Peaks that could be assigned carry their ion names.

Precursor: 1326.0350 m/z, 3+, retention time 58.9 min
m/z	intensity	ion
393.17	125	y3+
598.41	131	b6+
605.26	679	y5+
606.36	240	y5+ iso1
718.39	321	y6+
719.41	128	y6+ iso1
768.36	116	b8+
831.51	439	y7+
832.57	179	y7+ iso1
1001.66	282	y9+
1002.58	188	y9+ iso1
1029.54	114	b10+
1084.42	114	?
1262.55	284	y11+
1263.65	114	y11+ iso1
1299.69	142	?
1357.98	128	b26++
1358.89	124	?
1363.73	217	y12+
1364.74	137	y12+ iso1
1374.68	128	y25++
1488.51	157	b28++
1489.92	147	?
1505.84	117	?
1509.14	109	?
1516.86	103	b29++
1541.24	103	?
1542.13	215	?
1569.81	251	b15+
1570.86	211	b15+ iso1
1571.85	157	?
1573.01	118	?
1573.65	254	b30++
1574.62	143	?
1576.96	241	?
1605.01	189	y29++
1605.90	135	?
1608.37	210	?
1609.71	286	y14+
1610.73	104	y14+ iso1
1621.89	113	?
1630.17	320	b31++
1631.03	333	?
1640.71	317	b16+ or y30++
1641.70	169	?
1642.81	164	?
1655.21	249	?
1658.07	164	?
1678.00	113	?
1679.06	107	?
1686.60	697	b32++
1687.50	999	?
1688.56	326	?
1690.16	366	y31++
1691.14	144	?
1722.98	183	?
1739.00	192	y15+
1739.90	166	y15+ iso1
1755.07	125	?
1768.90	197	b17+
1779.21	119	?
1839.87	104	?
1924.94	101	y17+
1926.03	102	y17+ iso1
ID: AGVKLEVANM(+15.99)QAELVAKPSVSVEFVTNM(+15.99)GIIIPDFAR
Confidence: 99%
PTMs: oxidation on M10 and oxidation on M28
Formula: C177H291N45O54S2
Mass error: -0.4 ppm
Matched intensity: 59%
Cleavages seen: 17 of 36
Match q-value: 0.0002
Taxon: Homo sapiens
Precursor neutral mass: 3975.083 Da
Residues the ladder does not order: A1-E6, V7-A8, N9-M10, Q11-A12, E13-V15, A16-K17, P18-V20, S21-V22, F24-V25, N27-M28, P33-D34, F35-R37

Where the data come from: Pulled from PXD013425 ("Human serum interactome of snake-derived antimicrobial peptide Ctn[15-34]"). Material from Homo sapiens was analysed. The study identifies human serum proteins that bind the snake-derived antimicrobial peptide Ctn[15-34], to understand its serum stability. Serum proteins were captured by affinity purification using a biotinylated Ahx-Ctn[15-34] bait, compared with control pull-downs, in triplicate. Proteolysis: trypsin. Precursors were fragmented using CID; instrument: LTQ Orbitrap Velos. The fragment scans are low resolution (about ±0.5 m/z).